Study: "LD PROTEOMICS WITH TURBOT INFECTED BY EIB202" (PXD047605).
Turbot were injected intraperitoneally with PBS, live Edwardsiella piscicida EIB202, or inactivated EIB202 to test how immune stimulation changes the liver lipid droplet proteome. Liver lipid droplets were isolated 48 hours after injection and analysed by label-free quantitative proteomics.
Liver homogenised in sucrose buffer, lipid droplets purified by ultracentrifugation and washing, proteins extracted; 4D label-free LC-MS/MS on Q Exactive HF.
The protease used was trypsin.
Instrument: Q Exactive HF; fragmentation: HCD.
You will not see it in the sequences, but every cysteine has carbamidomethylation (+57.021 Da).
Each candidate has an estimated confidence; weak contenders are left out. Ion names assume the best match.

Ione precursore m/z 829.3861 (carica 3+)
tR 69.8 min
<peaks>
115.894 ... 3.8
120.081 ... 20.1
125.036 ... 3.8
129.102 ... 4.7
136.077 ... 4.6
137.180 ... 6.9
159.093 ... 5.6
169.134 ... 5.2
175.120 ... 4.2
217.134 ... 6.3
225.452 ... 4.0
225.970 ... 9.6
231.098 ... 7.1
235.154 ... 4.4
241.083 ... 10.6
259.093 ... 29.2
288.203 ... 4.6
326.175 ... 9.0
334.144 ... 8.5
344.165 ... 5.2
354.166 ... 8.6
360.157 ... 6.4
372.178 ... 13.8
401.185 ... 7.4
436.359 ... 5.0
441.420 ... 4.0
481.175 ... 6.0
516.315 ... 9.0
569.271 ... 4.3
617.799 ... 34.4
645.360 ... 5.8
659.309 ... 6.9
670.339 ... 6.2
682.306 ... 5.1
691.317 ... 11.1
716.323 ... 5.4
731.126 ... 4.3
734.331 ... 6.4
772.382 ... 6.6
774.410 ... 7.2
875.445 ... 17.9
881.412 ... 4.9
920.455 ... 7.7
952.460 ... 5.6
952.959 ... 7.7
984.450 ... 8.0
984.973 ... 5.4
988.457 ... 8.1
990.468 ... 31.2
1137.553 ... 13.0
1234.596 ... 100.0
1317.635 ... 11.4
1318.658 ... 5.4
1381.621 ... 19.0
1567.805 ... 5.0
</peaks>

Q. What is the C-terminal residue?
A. Arginine (R)

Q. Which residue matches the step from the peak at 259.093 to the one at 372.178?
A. Observed 113.085, residue mass 113.084, matched to leucine or isoleucine (L/I).

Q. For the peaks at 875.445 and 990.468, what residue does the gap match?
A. The spacing comes out at 115.023. That corresponds to aspartate (D), residue mass 115.027.

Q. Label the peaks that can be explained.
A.
  120.08 immonium F
  175.12 y1
  231.10 a2
  241.08 b2-18
  259.09 b2
  288.20 y2
  334.14 VM(+15.99)S internal
  344.17 PVM(+15.99) internal
  354.17 b3-18
  360.16 PFD internal
  372.18 b3
  401.19 GPVM(+15.99) internal
  481.18 M(+15.99)SVM(+15.99) internal
  516.32 y4
  569.27 y9^2
  617.80 y10^2
  645.36 y5
  682.31 y11-18^2
  691.32 y11^2
  772.38 b7
  774.41 y6
  875.45 y7
  952.46 y17-64^2
  952.96 y17-64^2+i
  984.45 y17^2
  988.46 b9-18
  990.47 y8
  1137.55 y9
  1234.60 y10
  1317.64 y11-64
  1381.62 y11

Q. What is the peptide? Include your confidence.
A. EEIFGPVM(+15.99)SVM(+15.99)PFDTEEEVLR - confident, 99%

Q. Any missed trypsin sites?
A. No.